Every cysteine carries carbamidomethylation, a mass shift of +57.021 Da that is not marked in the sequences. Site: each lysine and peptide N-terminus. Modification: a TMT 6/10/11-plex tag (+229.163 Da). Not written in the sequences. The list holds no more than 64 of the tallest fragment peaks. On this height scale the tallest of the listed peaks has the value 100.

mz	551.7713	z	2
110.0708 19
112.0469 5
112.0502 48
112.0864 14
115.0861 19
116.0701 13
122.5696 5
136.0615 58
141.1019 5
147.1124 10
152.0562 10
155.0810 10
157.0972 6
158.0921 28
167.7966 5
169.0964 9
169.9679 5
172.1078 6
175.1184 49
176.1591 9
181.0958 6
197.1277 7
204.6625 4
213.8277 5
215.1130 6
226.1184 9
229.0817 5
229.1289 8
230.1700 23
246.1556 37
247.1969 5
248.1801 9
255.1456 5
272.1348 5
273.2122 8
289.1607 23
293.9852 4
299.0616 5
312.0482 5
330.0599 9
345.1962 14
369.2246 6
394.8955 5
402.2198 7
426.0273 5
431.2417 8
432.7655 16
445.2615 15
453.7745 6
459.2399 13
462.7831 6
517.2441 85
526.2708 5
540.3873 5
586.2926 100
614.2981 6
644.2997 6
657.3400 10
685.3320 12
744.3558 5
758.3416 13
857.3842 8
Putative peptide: DGDPAEGGR
Match probability: 99%
Alternative assignments: none close
Precursor error: +2.4 ppm
Share of listed intensity explained: 45%
Bond coverage: 7 of 8
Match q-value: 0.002
Protein match: ATR-interacting protein (ATRIP, Q8WXE1)
Order not fixed by the main ion series: none
Explained peaks: y1 (175.1184) | y3 (289.1607) | y6 (586.2926) | y8 (758.3416) | b1 (345.1962) | b2 (402.2198) | b3 (517.2441) | b4 (614.2981) | b5 (685.3320) | y1-NH3 (158.0921) | y2-NH3 (215.1130) | y3-NH3 (272.1348) | a5 (657.3400) | immonium R-NH3 (112.0864) | whole tag (230.1700)

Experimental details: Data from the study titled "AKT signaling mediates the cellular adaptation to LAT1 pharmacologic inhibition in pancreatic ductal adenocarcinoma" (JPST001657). Species sampled: Homo sapiens. The sample was digested using trypsin. The mass spectrometer was Q Exactive.